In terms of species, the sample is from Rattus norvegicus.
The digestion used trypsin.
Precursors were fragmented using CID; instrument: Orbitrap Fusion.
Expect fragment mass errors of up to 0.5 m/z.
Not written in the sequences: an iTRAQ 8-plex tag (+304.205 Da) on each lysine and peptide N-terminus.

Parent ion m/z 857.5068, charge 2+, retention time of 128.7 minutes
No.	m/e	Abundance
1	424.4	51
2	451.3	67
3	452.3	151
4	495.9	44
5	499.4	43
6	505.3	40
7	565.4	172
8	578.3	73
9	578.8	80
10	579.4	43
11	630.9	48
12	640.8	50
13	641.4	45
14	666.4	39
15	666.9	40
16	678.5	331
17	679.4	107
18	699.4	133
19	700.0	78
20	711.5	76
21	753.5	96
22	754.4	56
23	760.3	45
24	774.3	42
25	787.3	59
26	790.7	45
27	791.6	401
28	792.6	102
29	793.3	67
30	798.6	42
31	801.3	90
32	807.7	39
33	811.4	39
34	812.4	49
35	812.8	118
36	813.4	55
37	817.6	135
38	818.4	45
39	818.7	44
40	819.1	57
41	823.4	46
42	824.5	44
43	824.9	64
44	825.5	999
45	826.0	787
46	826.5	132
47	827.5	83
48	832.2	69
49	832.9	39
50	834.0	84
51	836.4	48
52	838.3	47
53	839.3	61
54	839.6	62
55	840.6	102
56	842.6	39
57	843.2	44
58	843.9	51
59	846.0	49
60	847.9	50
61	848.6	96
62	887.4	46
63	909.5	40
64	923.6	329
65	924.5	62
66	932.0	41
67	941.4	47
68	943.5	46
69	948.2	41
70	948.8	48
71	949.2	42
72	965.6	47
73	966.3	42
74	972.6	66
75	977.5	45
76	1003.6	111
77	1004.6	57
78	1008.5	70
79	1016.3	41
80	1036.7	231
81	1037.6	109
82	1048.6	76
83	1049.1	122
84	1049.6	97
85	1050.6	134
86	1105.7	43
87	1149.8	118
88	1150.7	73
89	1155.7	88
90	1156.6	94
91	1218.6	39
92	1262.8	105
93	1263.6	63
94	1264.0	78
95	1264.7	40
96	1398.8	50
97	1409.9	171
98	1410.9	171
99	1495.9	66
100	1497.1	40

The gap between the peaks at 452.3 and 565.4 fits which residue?
The step is 113.1; leucine or isoleucine (L/I) has residue mass 113.1 and matches it.

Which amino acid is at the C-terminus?
Lysine, K.

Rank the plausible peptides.
FLILPDM(ox)LK
Est. probability: 0.99

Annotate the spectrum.
a1 424.4
y1 451.3
b1 452.3
b2 565.4
b3 678.5
b3+i 679.4
y3 711.5
b4 791.6
b4+i 792.6
y4 826.5
y4+i 827.5
parent-18^2 848.6
y5 923.6
y5+i 924.5
b6 1003.6
b6+i 1004.6
y6 1036.7
y6+i 1037.6
y7 1149.8
y8 1262.8